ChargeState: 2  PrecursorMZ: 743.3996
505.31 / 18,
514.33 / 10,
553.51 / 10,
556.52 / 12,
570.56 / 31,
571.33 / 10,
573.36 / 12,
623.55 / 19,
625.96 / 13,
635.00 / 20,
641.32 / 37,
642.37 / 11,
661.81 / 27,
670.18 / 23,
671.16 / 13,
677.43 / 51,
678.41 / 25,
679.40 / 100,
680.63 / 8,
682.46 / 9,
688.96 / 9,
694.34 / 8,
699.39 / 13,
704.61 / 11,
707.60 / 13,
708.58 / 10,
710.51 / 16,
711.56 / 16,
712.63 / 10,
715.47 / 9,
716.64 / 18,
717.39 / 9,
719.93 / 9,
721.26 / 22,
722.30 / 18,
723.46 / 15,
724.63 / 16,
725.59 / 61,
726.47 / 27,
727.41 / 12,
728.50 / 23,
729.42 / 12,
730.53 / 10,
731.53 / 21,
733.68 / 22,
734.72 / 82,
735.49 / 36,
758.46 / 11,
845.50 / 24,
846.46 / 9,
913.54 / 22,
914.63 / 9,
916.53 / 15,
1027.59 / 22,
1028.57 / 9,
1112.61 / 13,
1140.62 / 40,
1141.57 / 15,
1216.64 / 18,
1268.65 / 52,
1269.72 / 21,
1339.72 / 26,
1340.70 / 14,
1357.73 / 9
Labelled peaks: 573.36 [y5] | 758.46 [y7 +GQ] | 845.50 [y8 +S] | 916.53 [y9 +A] | 1216.64 [y11 +NW] | 570.56 [b4] | 641.32 [b5 +A] | 728.50 [b6 +S] | 913.54 [b8 +GQ] | 1027.59 [b9 +N] | 1140.62 [b10 +L] | 1268.65 [b11 +Q] | 1339.72 [b12 +A] | 710.51 [b6-H2O] | 734.72 [parent-H2O(2+)] | 642.37 [b5 iso1] | 729.42 [b6 iso1] | 846.46 [y8 iso1] | 914.63 [b8 iso1] | 1028.57 [b9 iso1] | 1141.57 [b10 iso1] | 1269.72 [b11 iso1] | 1340.70 [b12 iso1]
Putative IDs:
- LRNWASGQNLQAK, 0.99
PTMs: none | Elemental formula: C64H104N22O19 | Mass error: -0.1 ppm | Intensity explained: 40% | Bonds covered: 9 of 12 | Precursor neutral mass: 1484.785 Da

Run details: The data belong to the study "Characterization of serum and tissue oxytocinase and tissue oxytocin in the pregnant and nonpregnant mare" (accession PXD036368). Source species: Equus caballus. The digestion used trypsin. The spectra were recorded on Orbitrap Fusion. Expect fragment mass errors of up to 0.5 m/z.